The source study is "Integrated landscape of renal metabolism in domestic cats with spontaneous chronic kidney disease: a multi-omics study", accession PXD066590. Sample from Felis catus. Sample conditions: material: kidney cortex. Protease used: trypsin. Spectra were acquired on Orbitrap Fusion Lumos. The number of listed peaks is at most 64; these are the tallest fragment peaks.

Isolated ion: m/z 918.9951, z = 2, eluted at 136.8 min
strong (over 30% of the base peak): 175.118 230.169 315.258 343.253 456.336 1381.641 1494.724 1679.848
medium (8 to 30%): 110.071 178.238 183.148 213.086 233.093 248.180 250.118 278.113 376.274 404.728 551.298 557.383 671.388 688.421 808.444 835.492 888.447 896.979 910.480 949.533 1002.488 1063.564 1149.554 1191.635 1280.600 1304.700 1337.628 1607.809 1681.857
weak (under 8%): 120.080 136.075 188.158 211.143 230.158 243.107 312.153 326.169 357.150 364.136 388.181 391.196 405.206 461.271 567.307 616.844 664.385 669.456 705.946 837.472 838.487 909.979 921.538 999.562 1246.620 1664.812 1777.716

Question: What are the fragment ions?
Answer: 175.118: y1+ +R | 405.206: y3+ +TE | 888.447: y7+ | 1002.488: y8+ +N | 1149.554: y9+ +F | 1280.600: y10+ +M | 1381.641: y11+ +T | 1494.724: y12+ +L | 343.253: b1+ +(+229.16)-L | 456.336: b2+ +L | 557.383: b3+ +T | 688.421: b4+ +M | 835.492: b5+ +F | 949.533: b6+ +N | 1063.564: b7+ +N | 1191.635: b8+ +Q | 1304.700: b9+ +L | 388.181: y3-NH3+ | 315.258: a1+ | 921.538: a6+ | 909.979: precursor-H2O++ | 910.480: precursor-NH3++ | 233.093: internal-TM | 243.107: internal-NQ | 357.150: internal-NNQ | 120.080: imm. F | 230.169: intact tag

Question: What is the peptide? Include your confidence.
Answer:
- (+229.16)-LLTMFNNQLQTER | secure

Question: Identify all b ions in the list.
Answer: b1, b2, b3, b4, b5, b6, b7, b8 and b9.

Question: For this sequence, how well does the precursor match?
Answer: Expected m/z 918.9956; deviation -0.6 ppm.